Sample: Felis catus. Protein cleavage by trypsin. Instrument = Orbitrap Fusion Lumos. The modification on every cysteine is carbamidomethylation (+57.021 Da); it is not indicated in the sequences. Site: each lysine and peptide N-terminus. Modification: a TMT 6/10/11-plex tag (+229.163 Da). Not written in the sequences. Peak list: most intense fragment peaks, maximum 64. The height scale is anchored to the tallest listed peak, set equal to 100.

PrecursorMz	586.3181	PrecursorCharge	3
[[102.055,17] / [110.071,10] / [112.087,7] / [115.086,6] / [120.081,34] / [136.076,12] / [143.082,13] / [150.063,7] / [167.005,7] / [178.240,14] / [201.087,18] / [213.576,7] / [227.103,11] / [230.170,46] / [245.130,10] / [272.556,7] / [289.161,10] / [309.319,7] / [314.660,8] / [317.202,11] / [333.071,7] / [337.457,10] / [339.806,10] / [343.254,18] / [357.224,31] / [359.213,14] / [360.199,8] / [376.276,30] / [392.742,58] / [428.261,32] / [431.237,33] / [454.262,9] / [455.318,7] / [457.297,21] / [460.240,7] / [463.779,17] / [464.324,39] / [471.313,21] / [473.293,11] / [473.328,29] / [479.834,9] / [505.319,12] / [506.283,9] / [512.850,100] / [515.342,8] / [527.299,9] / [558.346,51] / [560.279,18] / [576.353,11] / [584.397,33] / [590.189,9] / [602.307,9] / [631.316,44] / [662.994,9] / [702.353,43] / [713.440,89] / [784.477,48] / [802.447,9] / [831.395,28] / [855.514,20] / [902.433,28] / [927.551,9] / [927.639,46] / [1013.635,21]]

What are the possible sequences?
1) VAALEAAAEAAEAAGGR [99%]

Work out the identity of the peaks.
b5	713.44
b6	784.48
tag ion	230.17
y7	631.32
y8	702.35
y5	431.24
b4	584.40
y10	902.43
y9	831.40
b3	471.31
b7	855.51
y6	560.28
immonium E	102.06
y3	289.16
y4	360.20
immonium R-NH3	112.09

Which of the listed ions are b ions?
b3, b4, b5, b6 and b7.

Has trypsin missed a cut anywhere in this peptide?
The peptide contains none.